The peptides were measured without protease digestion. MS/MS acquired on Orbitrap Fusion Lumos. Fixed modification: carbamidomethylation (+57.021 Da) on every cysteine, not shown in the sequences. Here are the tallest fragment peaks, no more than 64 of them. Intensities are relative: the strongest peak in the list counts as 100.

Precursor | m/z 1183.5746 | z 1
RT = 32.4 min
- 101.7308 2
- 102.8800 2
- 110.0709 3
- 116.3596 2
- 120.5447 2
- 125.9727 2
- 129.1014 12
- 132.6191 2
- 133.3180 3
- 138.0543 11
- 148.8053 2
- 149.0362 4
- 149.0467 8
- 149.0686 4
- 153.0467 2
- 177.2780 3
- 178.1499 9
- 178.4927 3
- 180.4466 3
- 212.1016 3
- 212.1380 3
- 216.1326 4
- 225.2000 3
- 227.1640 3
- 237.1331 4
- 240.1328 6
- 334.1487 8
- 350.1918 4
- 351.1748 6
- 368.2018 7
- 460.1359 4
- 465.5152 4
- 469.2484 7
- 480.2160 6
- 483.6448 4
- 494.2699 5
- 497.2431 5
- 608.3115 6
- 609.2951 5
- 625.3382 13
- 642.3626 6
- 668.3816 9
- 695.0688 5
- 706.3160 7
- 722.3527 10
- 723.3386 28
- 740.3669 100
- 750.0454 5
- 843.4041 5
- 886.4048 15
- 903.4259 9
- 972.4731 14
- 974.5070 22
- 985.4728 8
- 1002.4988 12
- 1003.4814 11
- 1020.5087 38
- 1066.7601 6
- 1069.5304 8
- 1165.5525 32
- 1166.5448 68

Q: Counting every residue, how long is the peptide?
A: It has 9 residues.

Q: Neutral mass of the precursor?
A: In daltons, 1182.567, from (m/z − 1.00728) × 1.

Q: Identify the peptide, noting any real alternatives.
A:
1. NPREKDYVY: 99%

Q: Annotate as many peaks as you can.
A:
212.1016  b2
368.2018  b3
469.2484  a4
480.2160  b4-NH3
497.2431  b4
608.3115  b5-NH3
625.3382  b5
722.3527  b6-H2O
723.3386  b6-NH3
740.3669  b6
886.4048  b7-NH3
903.4259  b7
972.4731  y7
985.4728  b8-NH3
1002.4988  b8
1069.5304  y8
1165.5525  precursor-H2O
1166.5448  precursor-NH3